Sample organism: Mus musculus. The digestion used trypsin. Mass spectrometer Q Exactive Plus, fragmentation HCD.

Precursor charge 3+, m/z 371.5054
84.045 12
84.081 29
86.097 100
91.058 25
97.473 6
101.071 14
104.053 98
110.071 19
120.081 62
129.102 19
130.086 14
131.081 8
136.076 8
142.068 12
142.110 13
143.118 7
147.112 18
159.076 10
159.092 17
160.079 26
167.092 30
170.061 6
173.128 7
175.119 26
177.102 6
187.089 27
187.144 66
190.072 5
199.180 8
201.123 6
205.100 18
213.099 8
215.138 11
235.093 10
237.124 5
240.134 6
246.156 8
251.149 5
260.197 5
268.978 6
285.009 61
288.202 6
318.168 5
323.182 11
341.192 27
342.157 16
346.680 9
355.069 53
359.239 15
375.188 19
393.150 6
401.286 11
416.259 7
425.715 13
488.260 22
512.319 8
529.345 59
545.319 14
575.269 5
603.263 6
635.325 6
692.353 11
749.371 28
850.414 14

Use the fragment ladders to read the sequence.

Precursor neutral mass is 1111.494 Da (m/z 371.5054, charge state 3+).

y ladder (C-terminus first), start = water + proton (19.018):
y1 147.112: +128.094 = K
y2 341.192: +194.080 = H(+57.02)
y3 488.260: +147.068 = F
y4 635.325: +147.065 = F
y5 692.353: +57.028 = G
y6 749.371: +57.018 = G
y7 850.414: +101.043 = T
Between the last y ion and the whole peptide (MH+): 262.09 = possibly D + F, or M + M (order not shown)

These singly charged ions give only part of the sequence: [gap 262.09]TGGFFH[+57.0215]K.

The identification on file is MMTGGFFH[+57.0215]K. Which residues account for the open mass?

262.09 = MM (calculated 262.081)
Its calculated mass is 1111.494 Da, and the precursor gives 1111.494.

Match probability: 90%
Peak identities: 84.08 (K-NH3 immonium) | 104.05 (M immonium) | 110.07 (H immonium) | 120.08 (F immonium) | 129.10 (y1-H2O) | 130.09 (y1-NH3) | 147.11 (y1) | 235.09 (a2) | 318.17 (y4^2) | 323.18 (y2-H2O) | 341.19 (y2) | 346.68 (y5^2) | 375.19 (y6^2) | 425.72 (y7^2) | 488.26 (y3) | 635.33 (y4) | 692.35 (y5) | 749.37 (y6) | 850.41 (y7)